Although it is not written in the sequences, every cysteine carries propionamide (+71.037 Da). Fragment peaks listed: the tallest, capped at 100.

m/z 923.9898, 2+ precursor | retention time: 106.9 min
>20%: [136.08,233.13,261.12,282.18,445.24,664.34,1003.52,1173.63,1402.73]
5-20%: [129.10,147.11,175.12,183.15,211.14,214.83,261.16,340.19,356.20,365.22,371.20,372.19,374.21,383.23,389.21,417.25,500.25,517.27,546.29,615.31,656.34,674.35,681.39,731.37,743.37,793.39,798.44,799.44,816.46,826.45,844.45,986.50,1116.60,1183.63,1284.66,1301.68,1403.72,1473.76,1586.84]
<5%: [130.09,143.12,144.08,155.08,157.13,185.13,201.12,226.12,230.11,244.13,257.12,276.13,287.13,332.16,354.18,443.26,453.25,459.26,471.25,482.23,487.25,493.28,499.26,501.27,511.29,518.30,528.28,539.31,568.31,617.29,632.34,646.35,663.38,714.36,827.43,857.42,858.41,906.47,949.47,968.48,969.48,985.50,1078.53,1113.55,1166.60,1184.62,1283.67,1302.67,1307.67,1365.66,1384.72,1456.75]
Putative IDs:
- YPLATQGLPLEFQQNK (99%)
Modified residues: none | Formula: C85H131N21O25 | Calculated mass: 1845.9625 Da | Precursor error: +1.4 ppm | Intensity explained: 79% | Bond coverage: 14 of 15 | Protein: UTP--glucose-1-phosphate uridylyltransferase (PANT1444_LOCUS7698, A0A7S0EGG7) | Neutral mass: 1845.965 Da
Identified fragments:
129.10: y1-H2O+
130.09: y1-NH3+
136.08: imm(Y)
147.11: y1+
157.13: int(LA-CO)
183.15: int(PL-CO)
185.13: int(LA)
211.14: int(PL)
230.11: int(TQ)
233.13: a2+
244.13: y2-NH3+
257.12: int(QQ)
261.12: b2+
261.16: y2+
276.13: int(FQ)
282.18: int(PLA)
287.13: int(TQG)
340.19: int(PLE)
356.20: b3-H2O+
371.20: y3-H2O+
372.19: y3-NH3+
374.21: b3+
389.21: y3+
417.25: a4+
445.24: b4+
487.25: int(PLEF)
499.26: y4-H2O+
500.25: y4-NH3+
511.29: int(PLATQ)
517.27: y4+
518.30: a5+
528.28: b5-H2O+
546.29: b5+
568.31: int(PLATQG)
615.31: int(PLEFQ)
646.35: a6+
656.34: b6-H2O+
664.34: y5+
674.35: b6+
731.37: b7+
743.37: int(PLEFQQ)
793.39: y6+
816.46: a8+
826.45: b8-H2O+
827.43: b8-NH3+
844.45: b8+
906.47: y7+
985.50: y8-H2O+
986.50: y8-NH3+
1003.52: y8+
1116.60: y9+
1166.60: b11-NH3+
1173.63: y10+
1183.63: b11+
1283.67: y11-H2O+
1284.66: y11-NH3+
1301.68: y11+
1384.72: y12-H2O+
1402.73: y12+
1456.75: y13-NH3+
1473.76: y13+

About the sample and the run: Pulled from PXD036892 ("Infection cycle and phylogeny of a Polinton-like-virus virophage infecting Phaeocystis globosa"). Viral lysates: SDS lysis, SDS-PAGE and in-gel trypsin digestion, 60 min gradient. Cells: SDS lysis, bead beating and sonication, S-Trap in-solution trypsin digestion, 120 min gradient. Nano-LC-MS/MS on Q Exactive Plus or HF, positive mode, data-dependent HCD. Sample details: method: Q Exactive HF. Digestion: trypsin. Fragmentation method: HCD.